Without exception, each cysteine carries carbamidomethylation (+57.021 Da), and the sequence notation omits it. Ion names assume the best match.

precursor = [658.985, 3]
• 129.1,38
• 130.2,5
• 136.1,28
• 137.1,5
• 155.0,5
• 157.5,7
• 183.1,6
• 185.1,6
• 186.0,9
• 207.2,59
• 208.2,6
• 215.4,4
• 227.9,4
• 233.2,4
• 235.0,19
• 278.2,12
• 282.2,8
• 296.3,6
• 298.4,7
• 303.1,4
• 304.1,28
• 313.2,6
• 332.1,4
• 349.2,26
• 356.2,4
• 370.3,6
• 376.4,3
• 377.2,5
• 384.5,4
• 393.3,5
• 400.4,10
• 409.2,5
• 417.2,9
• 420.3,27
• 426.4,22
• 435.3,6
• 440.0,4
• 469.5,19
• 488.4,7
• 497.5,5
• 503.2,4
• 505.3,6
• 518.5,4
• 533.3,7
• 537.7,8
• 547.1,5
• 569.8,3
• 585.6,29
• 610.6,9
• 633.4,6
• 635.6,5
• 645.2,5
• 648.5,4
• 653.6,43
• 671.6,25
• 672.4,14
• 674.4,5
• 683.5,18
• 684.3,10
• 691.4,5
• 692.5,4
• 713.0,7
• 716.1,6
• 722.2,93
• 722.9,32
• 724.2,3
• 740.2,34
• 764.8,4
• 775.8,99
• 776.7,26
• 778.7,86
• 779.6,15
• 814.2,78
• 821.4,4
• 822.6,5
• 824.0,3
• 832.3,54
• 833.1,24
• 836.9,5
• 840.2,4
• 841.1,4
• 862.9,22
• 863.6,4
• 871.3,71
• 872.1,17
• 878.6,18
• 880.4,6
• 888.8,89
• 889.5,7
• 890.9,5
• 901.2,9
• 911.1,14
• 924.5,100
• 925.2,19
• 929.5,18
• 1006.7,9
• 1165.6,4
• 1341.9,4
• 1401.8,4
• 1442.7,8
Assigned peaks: y2+ +ER at 304.1 | y3+ +M at 435.3 | y6+ +WEK at 878.6 | y7+ +K at 1006.7 | y8++ +Y at 585.6 | y10++ +GD at 671.6 | y11+ +T at 1442.7 | y11++ at 722.2 | y12++ +I at 778.7 | y13++ +A at 814.2 | y14++ +N at 871.3 | b2+ +AY at 235.0 | b3+ +N at 349.2 | b4+ +A at 420.3 | b5+ +I at 533.3 | b7+ +TG at 691.4 | b15++ at 901.2 | y3-H2O+ at 417.2 | a2+ at 207.2 | Imm-Y at 136.1
Sequence: AYNAITGDYKWEKMER, probability 99%
Modifications: none
Elemental formula: C88H131N23O27S
Share of listed intensity explained: 38%
Backbone bonds with an ion: 12 of 15

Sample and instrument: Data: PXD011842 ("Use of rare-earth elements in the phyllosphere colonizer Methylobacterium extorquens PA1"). Sample source (organism): Methylorubrum extorquens PA1. Sample details: strain: PA1; material: bacterial cells. Proteolytic enzyme: trypsin. Fragmentation by HCD; spectra measured on Orbitrap Fusion. MS2 resolution: low (0.5 m/z tolerance).